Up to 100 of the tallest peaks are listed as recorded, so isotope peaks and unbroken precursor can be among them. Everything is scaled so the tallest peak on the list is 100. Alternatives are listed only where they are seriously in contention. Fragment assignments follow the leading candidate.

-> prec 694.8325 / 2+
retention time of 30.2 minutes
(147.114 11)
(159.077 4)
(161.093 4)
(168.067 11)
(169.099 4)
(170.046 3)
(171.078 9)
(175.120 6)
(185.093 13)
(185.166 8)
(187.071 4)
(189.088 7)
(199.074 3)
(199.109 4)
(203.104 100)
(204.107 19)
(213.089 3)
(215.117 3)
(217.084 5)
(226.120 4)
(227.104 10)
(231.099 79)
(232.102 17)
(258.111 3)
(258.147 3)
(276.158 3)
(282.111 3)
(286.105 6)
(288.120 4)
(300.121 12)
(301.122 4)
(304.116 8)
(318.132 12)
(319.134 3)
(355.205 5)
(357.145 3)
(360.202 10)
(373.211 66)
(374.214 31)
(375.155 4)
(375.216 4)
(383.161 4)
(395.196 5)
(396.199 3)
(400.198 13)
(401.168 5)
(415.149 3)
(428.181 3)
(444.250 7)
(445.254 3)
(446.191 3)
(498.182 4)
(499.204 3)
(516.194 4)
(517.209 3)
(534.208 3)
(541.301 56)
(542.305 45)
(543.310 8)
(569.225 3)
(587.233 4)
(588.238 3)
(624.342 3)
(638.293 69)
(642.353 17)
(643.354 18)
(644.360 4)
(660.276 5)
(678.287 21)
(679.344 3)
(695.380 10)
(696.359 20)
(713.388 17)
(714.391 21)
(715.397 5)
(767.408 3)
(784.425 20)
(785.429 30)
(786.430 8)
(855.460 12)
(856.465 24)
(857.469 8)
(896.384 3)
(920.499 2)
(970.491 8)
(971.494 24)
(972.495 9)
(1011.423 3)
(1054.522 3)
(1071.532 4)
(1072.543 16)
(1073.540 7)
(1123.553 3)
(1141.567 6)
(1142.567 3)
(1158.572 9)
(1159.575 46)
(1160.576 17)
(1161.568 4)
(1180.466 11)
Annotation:
y1 147.114
y2 276.158
y3 373.211
y4 444.250
y5 541.301
y6 642.353
y7 713.388
y8 784.425
y9 855.460
y10 970.491
y11 1071.532
y12 1158.572
b2 231.099
b3 318.132
b5 534.208
y2-18 258.147
y6-18 624.342
y11-17 1054.522
b2-18 213.089
b3-18 300.121
b4-18 401.168
b5-18 516.194
b6-18 587.233
a2 203.104
int. DA-28 159.077
int. ST-28 161.093
int. PA 169.099
int. ST-18 171.078
int. DA 187.071
int. ST 189.088
int. ES-18 199.074
int. TP 199.109
int. ES 217.084
int. PE 227.104
int. DAA 258.111
int. STD-18 286.105
int. TDA 288.120
int. STD 304.116
int. STDA 375.155
int. PAPE 395.196
a2 M+1 204.107
b2 M+1 232.102
b3-18 M+1 301.122
b3 M+1 319.134
y3 M+1 374.214
y3 M+2 375.216
y4 M+1 445.254
b6-18 M+1 588.238
Best candidate: TESTDAAATPAPEK
Assignment confidence: firm
Elemental formula: C57H93N15O25 | Calculated mass: 1387.6467 Da | Explained intensity: 53% | Species: Bombyx mori | Neutral mass: 1387.650 Da

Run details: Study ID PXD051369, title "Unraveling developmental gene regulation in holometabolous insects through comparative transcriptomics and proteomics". Sample organism: Bombyx mori. Conditions of this sample: material: whole animal; time: egg, freshly laid (white); stage: egg. Digestion protease: trypsin. Instrument and fragmentation method: Orbitrap Exploris 480, HCD.